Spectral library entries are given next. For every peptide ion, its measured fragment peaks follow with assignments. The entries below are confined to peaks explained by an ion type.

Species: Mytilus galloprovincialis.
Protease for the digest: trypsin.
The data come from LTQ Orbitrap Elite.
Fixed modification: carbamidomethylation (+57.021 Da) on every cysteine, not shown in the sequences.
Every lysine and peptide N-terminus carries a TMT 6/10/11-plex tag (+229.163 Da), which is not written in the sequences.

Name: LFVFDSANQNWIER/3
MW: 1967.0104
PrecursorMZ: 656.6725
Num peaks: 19
120.080 85 immonium F
159.091 17 immonium W
175.117 28 y1
230.168 44 cleaved tag
243.108 8 int(NQ)
263.102 9 int(FD)
287.134 9 y2-NH3
315.259 21 a1
343.252 21 b1
417.243 15 y3
462.323 12 a2
490.319 100 b2
561.393 13 a3
589.388 67 b3
603.321 17 y4
736.456 10 b4
851.478 36 b5
959.463 18 y7
1009.544 16 b7
Estimated confidence: high, 99%

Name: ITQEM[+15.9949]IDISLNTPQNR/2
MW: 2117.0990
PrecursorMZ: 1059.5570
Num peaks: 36
175.118 17 y1
230.170 100 cleaved tag
272.134 7 y2-NH3
289.161 5 y2
315.258 44 a1
340.161 6 int(PQN)
343.253 34 b1
359.154 4 int(TQE)
400.193 3 y3-NH3
416.306 4 a2
444.300 19 b2
497.245 29 y4-NH3
514.272 28 y4
544.364 8 a3
572.360 18 b3
598.293 6 y5-NH3
615.321 7 y5
673.406 19 a4
701.401 27 b4
712.336 5 y6-NH3
729.361 4 y6
784.437 10 b5-CH4SO
842.445 7 y7
897.520 5 b6-CH4SO
929.477 10 y8
1012.549 26 b7-CH4SO
1025.534 4 y9-NH3
1042.562 48 y9
1125.629 5 b8-CH4SO
1157.587 14 y10
1212.667 6 b9-CH4SO
1270.674 10 y11
1353.705 14 y12-CH4SO
1482.746 7 y13-CH4SO
1610.809 4 y14-CH4SO
1711.852 15 y15-CH4SO
Estimated confidence: high, 99%

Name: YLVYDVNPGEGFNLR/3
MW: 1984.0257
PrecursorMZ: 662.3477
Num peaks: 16
120.080 25 immonium F
136.075 72 immonium Y
155.081 8 int(PG)
175.119 19 y1
230.170 69 cleaved tag
279.097 9 int(YD)
365.238 18 a1
393.232 53 b1
478.321 15 a2
506.317 81 b2
605.383 85 b3
606.332 26 y5
735.376 17 y6
792.399 49 y7
883.475 100 b5
889.449 67 y8
Estimated confidence: high, 99%

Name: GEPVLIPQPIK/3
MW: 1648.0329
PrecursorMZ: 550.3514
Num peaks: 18
197.128 2 int(PV)
226.119 22 int(PQ)
230.170 22 cleaved tag
287.192 6 b1
376.276 37 y1
388.239 9 a2
416.234 38 b2
489.359 19 y2
513.287 27 b3
584.361 40 a4
586.413 100 y3
612.355 84 b4
697.444 33 y4-NH3
714.470 3 y4
725.439 59 b5
794.499 2 y5-NH3
811.522 13 y5
838.522 23 b6
Estimated confidence: high, 99%